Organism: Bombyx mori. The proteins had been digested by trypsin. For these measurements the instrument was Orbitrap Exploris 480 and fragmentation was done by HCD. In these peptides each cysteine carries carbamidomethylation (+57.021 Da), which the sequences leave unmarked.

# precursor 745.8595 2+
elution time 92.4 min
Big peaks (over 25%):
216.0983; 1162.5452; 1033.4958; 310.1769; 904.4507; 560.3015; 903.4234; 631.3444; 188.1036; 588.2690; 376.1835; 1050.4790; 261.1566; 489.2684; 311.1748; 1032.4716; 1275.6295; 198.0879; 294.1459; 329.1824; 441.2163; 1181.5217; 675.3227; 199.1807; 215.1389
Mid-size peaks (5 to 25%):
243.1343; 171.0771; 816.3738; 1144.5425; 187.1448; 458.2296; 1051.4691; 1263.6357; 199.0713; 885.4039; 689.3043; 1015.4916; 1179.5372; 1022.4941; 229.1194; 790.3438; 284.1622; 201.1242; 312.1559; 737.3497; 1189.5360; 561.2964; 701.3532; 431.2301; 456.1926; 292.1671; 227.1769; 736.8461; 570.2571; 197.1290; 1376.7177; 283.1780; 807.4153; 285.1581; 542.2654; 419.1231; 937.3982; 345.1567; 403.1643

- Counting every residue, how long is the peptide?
  14 residues long.

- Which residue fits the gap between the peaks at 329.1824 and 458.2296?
  The spacing comes out at 129.0472. That corresponds to glutamate (E), residue mass 129.0426.

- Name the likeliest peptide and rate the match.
  1. NTLEECLAALDGGK (prob. 99%)

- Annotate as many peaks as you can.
  261.1566 is y3 | 376.1835 is y4 | 489.2684 is y5 | 560.3015 is y6 | 631.3444 is y7 | 904.4507 is y9 | 1033.4958 is y10 | 1162.5452 is y11 | 1275.6295 is y12 | 216.0983 is b2 | 329.1824 is b3 | 458.2296 is b4 | 1015.4916 is y10-H2O | 1144.5425 is y11-H2O | 198.0879 is b2-H2O | 199.0713 is b2-NH3 | 311.1748 is b3-H2O | 312.1559 is b3-NH3 | 188.1036 is a2 | 737.3497 is prec-NH3^2 | 187.1448 is internal TL-CO | 197.1290 is internal TL-H2O | 201.1242 is internal LD-CO | 215.1389 is internal TL | 229.1194 is internal LD | 243.1343 is internal LE | 403.1643 is internal ECL | 419.1231 is internal EEC